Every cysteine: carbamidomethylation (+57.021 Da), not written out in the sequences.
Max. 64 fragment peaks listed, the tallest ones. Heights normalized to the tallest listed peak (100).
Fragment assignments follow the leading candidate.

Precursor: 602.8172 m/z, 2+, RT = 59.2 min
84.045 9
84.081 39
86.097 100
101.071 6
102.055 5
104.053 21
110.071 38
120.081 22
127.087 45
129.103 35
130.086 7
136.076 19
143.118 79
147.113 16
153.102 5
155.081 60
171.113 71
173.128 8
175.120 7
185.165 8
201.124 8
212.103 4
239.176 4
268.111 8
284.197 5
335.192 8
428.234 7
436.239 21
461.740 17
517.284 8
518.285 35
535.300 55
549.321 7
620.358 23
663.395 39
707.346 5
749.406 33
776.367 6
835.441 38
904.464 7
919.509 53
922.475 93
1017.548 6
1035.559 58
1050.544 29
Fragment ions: y1 147.11, y3 335.19, y4 436.24, y5 549.32, y6 620.36, y7 749.41, y9 919.51, y10 1050.54, b2 155.08, y1-H2O 129.10, y1-NH3 130.09, b3-H2O 268.11, a2 127.09, immonium E-H2O 84.05, immonium K-NH3 84.08, immonium L/I 86.10, immonium E 102.06, immonium M 104.05
Proposed peptide: GPMGLEALTSTK
Match confidence: 0.99
Calculated monoisotopic mass: 1203.6169 Da; Precursor mass error: +2.4 ppm; Source protein: Gamma-glutamyl phosphate reductase (proA, Q8DVM9); Measured neutral mass: 1203.620 Da

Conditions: The sample was sourced from Streptococcus mutans serotype C. Sample conditions: material: cytoplasmic membrane; medium: Terleckyj defined medium; genotype: srtA deletion. For digestion, trypsin was used. Instrument used: Q Exactive HF.